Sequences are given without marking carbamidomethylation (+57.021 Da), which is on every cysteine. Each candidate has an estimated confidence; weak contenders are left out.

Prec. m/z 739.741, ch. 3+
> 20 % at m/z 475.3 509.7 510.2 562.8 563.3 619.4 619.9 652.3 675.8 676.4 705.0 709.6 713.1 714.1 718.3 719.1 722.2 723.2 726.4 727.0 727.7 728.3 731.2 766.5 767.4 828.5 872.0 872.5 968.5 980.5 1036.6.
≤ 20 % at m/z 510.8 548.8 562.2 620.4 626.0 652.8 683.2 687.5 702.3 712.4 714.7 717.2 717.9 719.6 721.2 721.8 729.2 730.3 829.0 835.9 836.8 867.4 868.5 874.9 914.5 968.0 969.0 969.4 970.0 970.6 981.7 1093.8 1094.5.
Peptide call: CIQRLDQPIILTGFSTLNK (prob. 0.90)
Modified residues: only the fixed ones
Share of listed intensity explained: 26%
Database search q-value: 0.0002
Peak assignments: y4 (475.3); y5 (562.2); b10++ (619.4); y12++ (652.8); b11++ (676.4); y6 (709.6); b12++ (726.4); y7 (766.5); y7 13C (767.4); b14++ (828.5); y8 (867.4); b15++ (872.0); b7 (914.5); y9 (980.5); y9 13C (981.7); y10 (1093.8)

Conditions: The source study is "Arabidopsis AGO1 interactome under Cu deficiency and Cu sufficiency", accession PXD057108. Sample source (organism): Arabidopsis thaliana. Recorded for this sample: strain: Col-0; material: seedlings; time: 12 days growth; extract: Strep-Tactin affinity purification of TST-AGO1 complexes. Proteolysis was carried out with trypsin. Precursors were fragmented using CID; instrument: Orbitrap Fusion. MS2 resolution: low (0.5 m/z tolerance).